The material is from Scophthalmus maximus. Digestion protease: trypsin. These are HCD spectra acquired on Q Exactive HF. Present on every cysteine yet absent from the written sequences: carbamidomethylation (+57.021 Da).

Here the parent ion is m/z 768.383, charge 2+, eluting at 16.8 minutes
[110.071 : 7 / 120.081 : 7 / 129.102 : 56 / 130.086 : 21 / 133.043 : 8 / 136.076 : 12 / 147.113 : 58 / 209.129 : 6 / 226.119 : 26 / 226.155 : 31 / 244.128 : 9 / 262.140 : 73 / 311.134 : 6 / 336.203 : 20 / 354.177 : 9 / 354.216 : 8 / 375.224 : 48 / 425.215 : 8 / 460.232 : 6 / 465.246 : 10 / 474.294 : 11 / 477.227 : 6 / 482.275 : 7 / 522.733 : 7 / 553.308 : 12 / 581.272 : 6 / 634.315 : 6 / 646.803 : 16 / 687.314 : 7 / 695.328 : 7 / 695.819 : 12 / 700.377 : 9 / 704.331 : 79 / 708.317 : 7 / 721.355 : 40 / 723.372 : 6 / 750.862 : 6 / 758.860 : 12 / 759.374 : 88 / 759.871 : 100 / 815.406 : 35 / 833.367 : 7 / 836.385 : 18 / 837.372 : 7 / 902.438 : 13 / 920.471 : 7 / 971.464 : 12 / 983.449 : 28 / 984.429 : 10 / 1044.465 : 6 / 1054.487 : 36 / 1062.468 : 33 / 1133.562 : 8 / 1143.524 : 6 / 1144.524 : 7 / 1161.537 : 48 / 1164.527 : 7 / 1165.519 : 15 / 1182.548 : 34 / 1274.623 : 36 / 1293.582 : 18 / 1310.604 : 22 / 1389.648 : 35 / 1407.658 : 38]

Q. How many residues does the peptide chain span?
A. The peptide is 13 residues long.

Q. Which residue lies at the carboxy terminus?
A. K, lysine.

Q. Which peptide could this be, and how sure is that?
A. KPQQAFDSCVLDK
Reliability: 0.99

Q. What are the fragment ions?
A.
m/z 120.081: F immonium
m/z 129.102: y1-H2O
m/z 130.086: y1-NH3
m/z 133.043: C(cam) immonium
m/z 147.113: y1
m/z 209.129: b2-NH3
m/z 226.119: internal PQ
m/z 226.155: b2
m/z 244.128: y2-H2O
m/z 262.140: y2
m/z 336.203: b3-H2O
m/z 354.177: internal PQQ
m/z 354.216: b3
m/z 375.224: y3
m/z 425.215: internal PQQA
m/z 465.246: b4-NH3
m/z 474.294: y4
m/z 482.275: b4
m/z 522.733: b9-H2O^2
m/z 553.308: b5
m/z 581.272: b10^2
m/z 646.803: y11-H2O^2
m/z 687.314: internal PQQAFD
m/z 695.328: b12^2
m/z 695.819: y12-NH3^2
m/z 700.377: b6
m/z 704.331: y12^2
m/z 721.355: y6
m/z 759.374: prec-H2O^2
m/z 759.871: prec-NH3^2
m/z 815.406: b7
m/z 836.385: y7
m/z 902.438: b8
m/z 983.449: y8
m/z 1044.465: b9-H2O
m/z 1054.487: y9
m/z 1062.468: b9
m/z 1143.524: b10-H2O
m/z 1144.524: b10-H2O isotope
m/z 1161.537: b10
m/z 1164.527: y10-H2O
m/z 1165.519: y10-NH3
m/z 1182.548: y10
m/z 1274.623: b11
m/z 1293.582: y11-NH3
m/z 1310.604: y11
m/z 1389.648: b12
m/z 1407.658: y12